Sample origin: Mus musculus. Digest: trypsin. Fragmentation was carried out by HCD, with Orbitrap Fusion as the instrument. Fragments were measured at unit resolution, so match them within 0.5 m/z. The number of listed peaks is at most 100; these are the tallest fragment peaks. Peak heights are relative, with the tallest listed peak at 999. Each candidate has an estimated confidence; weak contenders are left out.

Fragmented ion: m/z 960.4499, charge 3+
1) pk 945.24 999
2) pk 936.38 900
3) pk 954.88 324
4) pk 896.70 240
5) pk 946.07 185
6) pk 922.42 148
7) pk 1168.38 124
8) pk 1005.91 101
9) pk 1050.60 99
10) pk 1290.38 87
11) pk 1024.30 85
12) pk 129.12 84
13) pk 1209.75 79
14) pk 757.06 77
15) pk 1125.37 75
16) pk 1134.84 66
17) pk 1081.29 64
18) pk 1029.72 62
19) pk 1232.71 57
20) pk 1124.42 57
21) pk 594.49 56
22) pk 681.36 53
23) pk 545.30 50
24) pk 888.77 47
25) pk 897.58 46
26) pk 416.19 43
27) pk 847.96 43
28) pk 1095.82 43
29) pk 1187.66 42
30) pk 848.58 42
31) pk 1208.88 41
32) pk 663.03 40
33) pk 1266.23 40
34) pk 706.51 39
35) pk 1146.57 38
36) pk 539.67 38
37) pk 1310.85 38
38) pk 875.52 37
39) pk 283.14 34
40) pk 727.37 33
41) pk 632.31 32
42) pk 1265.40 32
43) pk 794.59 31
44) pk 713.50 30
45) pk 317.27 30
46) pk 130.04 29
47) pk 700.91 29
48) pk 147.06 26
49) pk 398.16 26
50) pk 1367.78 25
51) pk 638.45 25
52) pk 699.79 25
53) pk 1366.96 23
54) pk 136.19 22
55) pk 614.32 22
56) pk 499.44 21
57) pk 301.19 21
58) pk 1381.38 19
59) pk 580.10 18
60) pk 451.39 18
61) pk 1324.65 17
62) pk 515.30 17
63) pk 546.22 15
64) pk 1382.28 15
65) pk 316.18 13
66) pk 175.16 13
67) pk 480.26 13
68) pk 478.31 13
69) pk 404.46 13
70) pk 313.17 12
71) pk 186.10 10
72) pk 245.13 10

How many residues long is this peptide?
28 residues in total.

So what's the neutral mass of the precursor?
2878.328 Da, the result of (m/z minus 1.00728) times 3.

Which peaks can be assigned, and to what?
147.06,y1 +K
317.27,y3 +GL
681.36,y7
794.59,y8 +L
1050.60,y11 +GQA
1187.66,y12 +H
594.49,y12 2+
663.03,y13 2+ +H
706.51,y14 2+ +S
847.96,y16 2+ +PW
896.70,y17 2+ +P
945.24,y18 2+ +P
1024.30,y20 2+ +SA
1081.29,y21 2+ +N
1168.38,y23 2+ +SS
1232.71,y24 2+ +E
1290.38,y25 2+ +D
922.42,y27 3+ +GK
301.19,b3 +DGK
416.19,b4 +D
545.30,b5 +E
632.31,b6 +S
1310.85,b26 2+
129.12,y1-H2O
283.14,b3-H2O
614.32,b6-H2O
936.38,y18-H2O 2+ or y18-NH3 2+
954.88,p-H2O 3+
136.19,Imm-Y
546.22,b5 isotope

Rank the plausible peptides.
DGKDESSNSAPPPWSHHGQALGGSYGLK (prob. 99%)

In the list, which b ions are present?
b3, b4, b5, b6 and b26.

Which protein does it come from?
Protein cordon-bleu (Cobl, Q5NBX1), residues 750 to 777.

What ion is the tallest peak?
The peak at m/z 945.24 is the ion y18 2+, which here means the last 18 residues (PPPWSHHGQALGGSYGLK), charge 2+.